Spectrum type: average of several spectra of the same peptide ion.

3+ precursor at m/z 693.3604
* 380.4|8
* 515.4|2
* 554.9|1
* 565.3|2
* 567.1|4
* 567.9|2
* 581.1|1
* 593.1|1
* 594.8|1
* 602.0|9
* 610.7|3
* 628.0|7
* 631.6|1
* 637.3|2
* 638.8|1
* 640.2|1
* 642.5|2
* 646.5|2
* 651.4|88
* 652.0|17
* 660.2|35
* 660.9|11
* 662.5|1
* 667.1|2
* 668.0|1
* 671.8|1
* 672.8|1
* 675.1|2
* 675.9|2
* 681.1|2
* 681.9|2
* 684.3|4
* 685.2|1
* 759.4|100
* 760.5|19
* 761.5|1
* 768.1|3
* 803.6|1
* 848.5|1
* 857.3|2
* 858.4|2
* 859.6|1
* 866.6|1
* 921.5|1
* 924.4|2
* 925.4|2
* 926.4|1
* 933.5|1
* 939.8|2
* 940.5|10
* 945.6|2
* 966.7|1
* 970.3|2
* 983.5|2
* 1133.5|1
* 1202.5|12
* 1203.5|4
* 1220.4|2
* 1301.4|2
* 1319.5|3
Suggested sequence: VIYC[Carbamidomethyl]TGYLYSVPFPSLAK
Confidence: secure, 99%
Molecular formula: C100H148N20O26S | Calculated mass: 2077.0594 Da | Intensity explained: 72% | Bonds covered: 6 of 17 | Protein: Thiol-specific monooxygenase (fmo1, Q9HFE4) | Residues: 284-301 | Residues whose order the peaks leave open: V1-T5, G6-L8, P12-F13, P14-K18
Annotation:
mz,ion
380.4,y7²⁺
515.4,y5
602.0,b10-H2O²⁺
610.7,b10²⁺
637.3,b5
651.4,b11-H2O²⁺
660.2,b11²⁺
759.4,y7
760.5,y7 13C
924.4,y16-H2O²⁺
945.6,y9
970.3,b8
1202.5,b10-H2O
1203.5,b10-H2O 13C
1220.4,b10
1319.5,b11

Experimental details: The sample originates from Schizosaccharomyces pombe. The spectra were recorded with CID fragmentation. Fragment m/z values are accurate only to about 0.5.